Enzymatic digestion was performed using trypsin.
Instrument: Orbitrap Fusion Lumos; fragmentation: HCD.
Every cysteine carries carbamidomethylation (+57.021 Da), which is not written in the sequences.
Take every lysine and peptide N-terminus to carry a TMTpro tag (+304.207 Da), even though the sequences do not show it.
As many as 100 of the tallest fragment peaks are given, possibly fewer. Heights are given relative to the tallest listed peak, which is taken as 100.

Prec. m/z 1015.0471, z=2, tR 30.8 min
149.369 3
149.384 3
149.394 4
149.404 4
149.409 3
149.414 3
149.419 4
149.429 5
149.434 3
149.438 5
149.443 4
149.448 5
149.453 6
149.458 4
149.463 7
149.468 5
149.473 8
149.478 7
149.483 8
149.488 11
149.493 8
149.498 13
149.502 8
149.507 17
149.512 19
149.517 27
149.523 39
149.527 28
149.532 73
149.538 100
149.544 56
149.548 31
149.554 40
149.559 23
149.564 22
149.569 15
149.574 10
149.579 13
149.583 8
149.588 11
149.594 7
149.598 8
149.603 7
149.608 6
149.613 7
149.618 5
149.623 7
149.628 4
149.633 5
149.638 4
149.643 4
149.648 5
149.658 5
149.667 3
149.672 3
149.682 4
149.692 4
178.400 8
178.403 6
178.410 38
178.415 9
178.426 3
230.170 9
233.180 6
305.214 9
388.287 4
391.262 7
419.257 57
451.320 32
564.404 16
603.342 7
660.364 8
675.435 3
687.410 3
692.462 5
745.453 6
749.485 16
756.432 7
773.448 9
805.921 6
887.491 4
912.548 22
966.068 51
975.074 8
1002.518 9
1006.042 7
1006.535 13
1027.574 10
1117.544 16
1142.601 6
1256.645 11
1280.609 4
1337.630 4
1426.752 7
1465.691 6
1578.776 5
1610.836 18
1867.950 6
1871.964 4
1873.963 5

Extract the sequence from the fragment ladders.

The precursor ion (m/z 1015.0471, charge 2+) has a neutral mass of 2028.080 Da.

The y ions, taken from the C-terminus, build up from water plus a proton (19.018):
y1 451.320: +432.302 = K(+304.21)
y2 564.404: +113.084 = L/I
y3 692.462: +128.058 = Q
y4 749.485: +57.023 = G
y5 912.548: +163.063 = Y
y6 1027.574: +115.026 = D
y7 1142.601: +115.027 = D
y8 1256.645: +114.044 = N
y10 1426.752: +170.107 = a mass that would fit A + V, or G + L/I
y12 1610.836: +184.084 = a mass that would fit P + S
From the last y ion to the whole peptide (MH+): 418.25 = N with the terminal +304.21

b ions: N-terminus first, starting mass one proton (1.007):
b1 419.257: +418.250 = N with the terminal +304.21
b3 603.342: +184.085 = a mass that would fit P + S
b4 660.364: +57.022 = G
b5 773.448: +113.084 = L/I
b6 887.491: +114.043 = N
b7 1002.518: +115.027 = D
b8 1117.544: +115.026 = D
b9 1280.609: +163.065 = Y
b10 1337.630: +57.021 = G
b11 1465.691: +128.061 = Q
b12 1578.776: +113.085 = L/I
Remaining mass between the last b ion and MH+ - H2O: 432.30 = K(+304.21)

What the steps support is N(184.085 Da)GLNDDYGQLK; they leave the rest open. Any L could be I.

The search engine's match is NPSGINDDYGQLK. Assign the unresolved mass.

184.085 = PS (calculated 184.085)
The whole peptide comes to 2028.077 Da, against 2028.080 measured.

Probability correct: 0.99
Fragment annotation:
y1	451.320
y2	564.404
y3	692.462
y4	749.485
y5	912.548
y6	1027.574
y7	1142.601
y8	1256.645
y10	1426.752
y12	1610.836
y12^2	805.921
b1	419.257
b3	603.342
b4	660.364
b5	773.448
b6	887.491
b7	1002.518
b8	1117.544
b9	1280.609
b10	1337.630
b11	1465.691
b12	1578.776
y3-NH3	675.435
a1	391.262
a5	745.453
p-H2O^2	1006.042
p-NH3^2	1006.535
intact tag	305.214